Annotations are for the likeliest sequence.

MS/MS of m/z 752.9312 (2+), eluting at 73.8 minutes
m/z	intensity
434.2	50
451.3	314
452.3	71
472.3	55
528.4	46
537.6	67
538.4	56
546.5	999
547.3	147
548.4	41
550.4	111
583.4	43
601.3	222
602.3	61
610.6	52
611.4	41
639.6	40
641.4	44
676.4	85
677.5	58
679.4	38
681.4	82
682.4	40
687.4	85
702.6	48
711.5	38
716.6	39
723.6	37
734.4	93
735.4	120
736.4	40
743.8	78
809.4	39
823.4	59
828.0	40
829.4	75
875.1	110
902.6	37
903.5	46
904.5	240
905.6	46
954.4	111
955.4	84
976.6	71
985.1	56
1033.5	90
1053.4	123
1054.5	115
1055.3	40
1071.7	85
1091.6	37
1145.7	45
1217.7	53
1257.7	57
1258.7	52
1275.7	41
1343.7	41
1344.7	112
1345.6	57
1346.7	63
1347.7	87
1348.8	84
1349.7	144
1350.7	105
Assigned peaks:
434.2 b(1)+
472.3 y(4)+
547.3 b(2)+
548.4 b(2)+ M+1
583.4 y(5)-H2O+
601.3 y(5)+
602.3 y(5)+ M+1
676.4 b(3)+
829.4 y(7)+
904.5 b(5)+
905.6 b(5)+ M+1
1033.5 b(6)+
1071.7 y(9)+
1217.7 b(8)+
Ranked matches: {"(tmtpro)-ELELDELALR": 0.99}
Modified residues: a TMTpro tag on the N-terminus; Molecular formula: C60[13C]7H114N14[15N]2O22; Precursor mass error: +0.6 ppm; Matched intensity: 22%; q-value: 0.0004; Protein: Serine-protein kinase ATM (ATM, Q13315); Position in protein: 2444-2453; Measured neutral mass: 1503.848 Da

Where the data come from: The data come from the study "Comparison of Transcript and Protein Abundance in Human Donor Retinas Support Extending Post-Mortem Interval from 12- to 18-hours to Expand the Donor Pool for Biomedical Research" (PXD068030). Sample: Homo sapiens. Recorded for this sample: material: retina (macular punch inferior to fovea); mixed in multiplex: post-mortem interval 12 h and 18 h, 7 donors; fraction: high pH fraction 20% acetonitrile. The proteins underwent trypsin digestion. Setup: Orbitrap Eclipse, CID. Fragment masses are of low resolution, good to about 0.5 m/z.